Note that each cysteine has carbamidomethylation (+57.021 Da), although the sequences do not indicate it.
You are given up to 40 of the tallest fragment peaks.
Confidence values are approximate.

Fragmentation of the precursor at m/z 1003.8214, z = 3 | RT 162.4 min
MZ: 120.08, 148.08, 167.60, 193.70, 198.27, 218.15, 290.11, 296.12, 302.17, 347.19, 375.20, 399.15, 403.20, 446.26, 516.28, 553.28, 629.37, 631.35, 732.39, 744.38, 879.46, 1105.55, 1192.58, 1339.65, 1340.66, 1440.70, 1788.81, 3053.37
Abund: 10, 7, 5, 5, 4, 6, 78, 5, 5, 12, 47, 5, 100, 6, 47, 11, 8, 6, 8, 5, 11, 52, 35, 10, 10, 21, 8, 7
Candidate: [Formyl]-FNILLDDVSITYM[Oxidation]TFSPEFTNAVEAK (90%)
PTMs: formylation on the N-terminus and oxidation on M13
Error: +1.9 ppm
Explained intensity: 92%
Bond coverage: 14 of 25
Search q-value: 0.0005
Protein: Prohibitin-2 (PHB2, P50085)
Residues: 192-217
Taxon: Saccharomyces cerevisiae
Neutral mass: 3008.442 Da
Residues whose order the peaks leave open: F1-N2, D6-M13, P17-E18, N21-A22, A25-K26
Interpreted peaks: 120.08 = Imm-F, 148.08 = a1, 218.15 = y2, 290.11 = b2, 302.17 = int(SIT), 347.19 = y3, 375.20 = a3, 403.20 = b3, 446.26 = y4, 516.28 = b4, 553.28 = y10++, 629.37 = b5, 631.35 = y6, 732.39 = y7, 879.46 = y8, 1105.55 = y10, 1192.58 = y11, 1339.65 = y12, 1340.66 = y12 M+1, 1440.70 = y13

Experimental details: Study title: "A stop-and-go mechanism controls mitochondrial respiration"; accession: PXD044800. Sample from Saccharomyces cerevisiae. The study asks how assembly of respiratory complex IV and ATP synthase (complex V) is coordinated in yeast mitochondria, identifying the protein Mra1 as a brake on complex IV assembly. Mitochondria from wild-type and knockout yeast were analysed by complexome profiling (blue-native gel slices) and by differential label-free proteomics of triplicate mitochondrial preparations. Conditions of this sample: material: mitochondria. Cleaved with trypsin. The instrument used was Orbitrap Exploris 480.